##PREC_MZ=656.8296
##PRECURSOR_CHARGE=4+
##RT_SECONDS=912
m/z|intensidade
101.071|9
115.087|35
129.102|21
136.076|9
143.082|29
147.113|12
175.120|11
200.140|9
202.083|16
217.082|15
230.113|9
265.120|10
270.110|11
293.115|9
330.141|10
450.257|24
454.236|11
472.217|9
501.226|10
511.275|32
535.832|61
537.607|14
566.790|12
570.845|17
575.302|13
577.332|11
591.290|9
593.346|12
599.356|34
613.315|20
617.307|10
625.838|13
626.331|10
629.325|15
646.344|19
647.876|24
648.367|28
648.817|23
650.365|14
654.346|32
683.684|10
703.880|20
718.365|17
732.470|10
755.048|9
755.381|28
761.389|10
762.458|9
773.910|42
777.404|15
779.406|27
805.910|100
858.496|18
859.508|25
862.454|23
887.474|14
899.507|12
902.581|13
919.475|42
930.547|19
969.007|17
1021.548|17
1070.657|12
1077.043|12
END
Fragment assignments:
| m/z | ion |
|---|---|
| 175.12 | y1 |
| 577.33 | y5 |
| 762.46 | y7 |
| 899.51 | y8 |
| 450.26 | y8^2 |
| 625.84 | y11^2 |
| 654.35 | y12^2 |
| 703.88 | y13^2 |
| 777.40 | y14^2 |
| 805.91 | y15^2 |
| 537.61 | y15^3 |
| 862.45 | y16^2 |
| 575.30 | y16^3 |
| 919.48 | y17^2 |
| 613.32 | y17^3 |
| 969.01 | y18^2 |
| 646.34 | y18^3 |
| 1077.04 | y20^2 |
| 718.37 | y20^3 |
| 143.08 | b2 |
| 230.11 | b3 |
| 472.22 | b5 |
| 773.91 | y15-64^2 |
| 887.47 | y17-64^2 |
| 115.09 | a2 |
| 202.08 | int. SN |
| 217.08 | int. SE |
| 330.14 | int. SNQ |
| 101.07 | imm Q |
Interpretation: AASNQSEVNIGM[Oxidation]VGHVDHGKTSLTR (99%)
Elemental formula: C107H178N36O39S | Calculated monoisotopic mass: 2623.2773 Da | Precursor error: +4.6 ppm | Share of listed intensity explained: 51% | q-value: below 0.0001 | Source protein: Translation initiation factor 2 subunit gamma (eif2g, Q6LXY6) | Protein positions: 2-26 | Protein's organism: Methanococcus maripaludis

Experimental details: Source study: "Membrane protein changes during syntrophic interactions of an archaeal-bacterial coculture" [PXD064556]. The study's record names Nitratidesulfovibrio vulgaris str. Hildenborough and Methanococcus maripaludis S2. The sample was digested using trypsin. Instrument and fragmentation method: Orbitrap Exploris 480, HCD.